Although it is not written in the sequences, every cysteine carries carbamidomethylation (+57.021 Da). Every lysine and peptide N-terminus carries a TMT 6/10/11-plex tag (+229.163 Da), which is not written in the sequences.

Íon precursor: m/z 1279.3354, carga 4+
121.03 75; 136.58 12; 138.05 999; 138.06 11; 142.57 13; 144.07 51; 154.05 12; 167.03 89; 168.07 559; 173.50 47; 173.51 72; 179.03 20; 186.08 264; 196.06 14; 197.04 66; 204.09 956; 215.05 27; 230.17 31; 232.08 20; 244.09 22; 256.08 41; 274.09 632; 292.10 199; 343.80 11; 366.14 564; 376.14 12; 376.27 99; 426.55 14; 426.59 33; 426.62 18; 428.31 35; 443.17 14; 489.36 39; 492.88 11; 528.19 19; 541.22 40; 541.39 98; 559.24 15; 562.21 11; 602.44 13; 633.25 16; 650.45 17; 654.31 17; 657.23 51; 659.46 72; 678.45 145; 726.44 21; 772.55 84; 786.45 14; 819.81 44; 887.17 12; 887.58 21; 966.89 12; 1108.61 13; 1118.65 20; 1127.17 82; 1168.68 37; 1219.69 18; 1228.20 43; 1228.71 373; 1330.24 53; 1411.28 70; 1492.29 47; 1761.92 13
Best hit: VVLHPN(+2861.00)YSQVDIGLIK
P(correct): 0.90
Chemical formula: C208[13C]8H351N31[15N]2O106
Calculated monoisotopic mass: 5113.3299 Da
Precursor error: -3.4 ppm
Share of listed intensity explained: 85%
Bond coverage: 9 of 15
Peak annotations: 376.27 [y1 +K], 489.36 [y2 +I], 602.44 [y3 +L], 659.46 [y4 +G], 772.55 [y5 +I], 887.58 [y6 +D], 428.31 [b2 +VV], 541.39 [b3 +L], 678.45 [b4 +H], 650.45 [a4], 138.05 [HexNAc fragment oxonium], 144.07 [HexNAc fragment oxonium], 168.07 [HexNAc-2H2O oxonium], 186.08 [HexNAc-H2O oxonium], 204.09 [HexNAc oxonium], 274.09 [NeuAc-H2O oxonium], 292.10 [NeuAc oxonium], 366.14 [HexHexNAc oxonium], 528.19 [Hex2HexNAc oxonium], 657.23 [HexHexNAcNeuAc oxonium], 887.17 [Y2^3], 1127.17 [Y0^2], 1228.71 [Y1^2], 1330.24 [Y2^2], 1411.28 [Y3^2], 1492.29 [Y4^2], 230.17 [whole tag]

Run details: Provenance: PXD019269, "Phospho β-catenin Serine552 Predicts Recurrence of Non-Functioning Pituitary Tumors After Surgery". Taxonomy: Homo sapiens. Sample conditions: material: pituitary tumour tissue; clinical group: non-functioning pituitary tumour; extract: TiO2 phosphopeptide enrichment; tmt channels: non-invasive/non-recurrent (126), invasive (127, 129), recurrent (130); fraction: bRPLC fraction 12. Digestion of the proteins employed trypsin. Data were collected with HCD fragmentation on LTQ Orbitrap.